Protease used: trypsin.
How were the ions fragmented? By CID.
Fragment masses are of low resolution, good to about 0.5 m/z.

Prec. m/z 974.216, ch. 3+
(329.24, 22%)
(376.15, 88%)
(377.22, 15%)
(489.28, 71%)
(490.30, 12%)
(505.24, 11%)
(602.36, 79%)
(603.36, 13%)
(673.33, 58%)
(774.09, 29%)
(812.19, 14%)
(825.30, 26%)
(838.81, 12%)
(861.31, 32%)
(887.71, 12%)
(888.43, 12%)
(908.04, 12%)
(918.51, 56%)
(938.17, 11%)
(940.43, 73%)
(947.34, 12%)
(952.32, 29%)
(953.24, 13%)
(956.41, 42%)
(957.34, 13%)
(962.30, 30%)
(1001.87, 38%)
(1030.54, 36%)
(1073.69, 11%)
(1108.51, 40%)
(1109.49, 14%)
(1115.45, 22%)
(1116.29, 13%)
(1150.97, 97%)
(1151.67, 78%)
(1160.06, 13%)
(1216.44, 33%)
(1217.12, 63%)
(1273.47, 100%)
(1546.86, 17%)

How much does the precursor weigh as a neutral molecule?
By the relation M = (m/z − 1.00728) × 3, M is 2919.626 Da.

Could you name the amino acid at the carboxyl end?
It is lysine (K).

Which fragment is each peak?
376.15 = y1, 489.28 = y2, 602.36 = y3, 673.33 = y4, 861.31 = y6, 918.51 = y7, 329.24 = b1, 812.19 = b6, 940.43 = b7, 1108.51 = b9, 1546.86 = b13, 774.09 = b13 2+, 838.81 = b14 2+, 887.71 = b15 2+, 952.32 = b16 2+, 1001.87 = b17 2+, 1030.54 = b18 2+, 1160.06 = b21 2+, 1217.12 = b22 2+, 1273.47 = b23 2+, 1115.45 = b20-H2O 2+, 1150.97 = b21-H2O 2+, 377.22 = y1 iso1, 490.30 = y2 iso1, 603.36 = y3 iso1, 1109.49 = b9 iso1

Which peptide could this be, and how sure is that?
(tmt)-VPGEAEQPAPELVEVEVGSTALLK(tmt) - 99%